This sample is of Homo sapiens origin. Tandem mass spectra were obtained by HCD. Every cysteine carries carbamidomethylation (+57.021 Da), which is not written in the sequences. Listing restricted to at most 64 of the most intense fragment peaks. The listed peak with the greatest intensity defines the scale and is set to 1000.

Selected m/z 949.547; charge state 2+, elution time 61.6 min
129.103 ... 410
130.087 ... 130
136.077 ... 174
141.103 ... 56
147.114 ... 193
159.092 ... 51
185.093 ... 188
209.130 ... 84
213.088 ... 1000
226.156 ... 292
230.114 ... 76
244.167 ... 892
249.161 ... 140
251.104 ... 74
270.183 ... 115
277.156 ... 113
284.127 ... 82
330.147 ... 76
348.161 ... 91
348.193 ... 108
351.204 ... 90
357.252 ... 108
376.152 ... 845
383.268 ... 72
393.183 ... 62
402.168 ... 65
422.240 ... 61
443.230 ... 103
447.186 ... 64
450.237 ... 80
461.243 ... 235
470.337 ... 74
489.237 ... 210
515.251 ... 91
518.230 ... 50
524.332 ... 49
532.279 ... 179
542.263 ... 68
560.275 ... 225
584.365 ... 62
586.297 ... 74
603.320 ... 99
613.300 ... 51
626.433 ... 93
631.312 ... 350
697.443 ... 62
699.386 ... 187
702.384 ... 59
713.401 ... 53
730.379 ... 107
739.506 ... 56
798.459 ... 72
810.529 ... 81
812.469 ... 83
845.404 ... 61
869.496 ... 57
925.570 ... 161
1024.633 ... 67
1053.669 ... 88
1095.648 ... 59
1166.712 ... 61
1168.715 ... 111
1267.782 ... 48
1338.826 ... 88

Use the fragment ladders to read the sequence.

The uncharged mass of the precursor at m/z 949.547 (2+) is 1897.079 Da.

The y ladder begins at 19.018 (water plus a proton) and is read from the C-terminus:
y1 147.114: +128.096 = K
y2 244.167: +97.053 = P
y3 357.252: +113.085 = L/I
y4 470.337: +113.085 = L/I
y? 626.433: +156.096 = a gap that could be R, or G + V
y? 739.506: +113.073 = L/I
y? 1168.715: +429.209 = a gap of unknown composition
y? 1267.782: +99.067 = V
y? 1338.826: +71.044 = A
From the end of the y ladder to the whole peptide (MH+): 559.26 = a gap of unknown composition

b ions: N-terminus first, starting mass one proton (1.007):
b2 213.088: +212.081 = a gap that could be D + P
b3 376.152: +163.064 = Y
b4 489.237: +113.085 = L/I
b5 560.275: +71.038 = A
b6 631.312: +71.037 = A
b7 730.379: +99.067 = V
b8 845.404: +115.025 = D

b 845.404 plus y 739.506 differs from the neutral mass plus two protons by 314.18 = a gap that could be K + W

Result: [212.081 Da]YLAAVD[314.18 Da]L[156.096 Da]LLPK, incomplete where a mass is shown. L stands for leucine or isoleucine, which have the same mass.

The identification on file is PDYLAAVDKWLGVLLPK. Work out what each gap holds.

PD accounts for the 212.081 gap (calc. 212.080).
KW accounts for the 314.18 gap (calc. 314.174).
GV accounts for the 156.096 gap (calc. 156.090).
Its calculated mass is 1897.071 Da, and the precursor gives 1897.079.

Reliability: 99%
Peak annotations:
y_1-H2O 129.103
y_1-NH3 130.087
imm(Y) 136.077
y_1 147.114
imm(W) 159.092
a_2 185.093
b_2 213.088
y_2-H2O 226.156
y_2 244.167
internal YL-CO 249.161
internal LGV 270.183
internal YL 277.156
a_3 348.161
internal YLA 348.193
y_3 357.252
b_3 376.152
internal LGVL 383.268
a_4 461.243
y_4 470.337
b_4 489.237
a_5 532.279
b_5-H2O 542.263
b_5 560.275
a_6 603.320
b_6-H2O 613.300
y_6 626.433
b_6 631.312
a_7 702.384
b_7 730.379
y_7 739.506
b_8 845.404
y_10 1168.715
y_11 1267.782
y_12 1338.826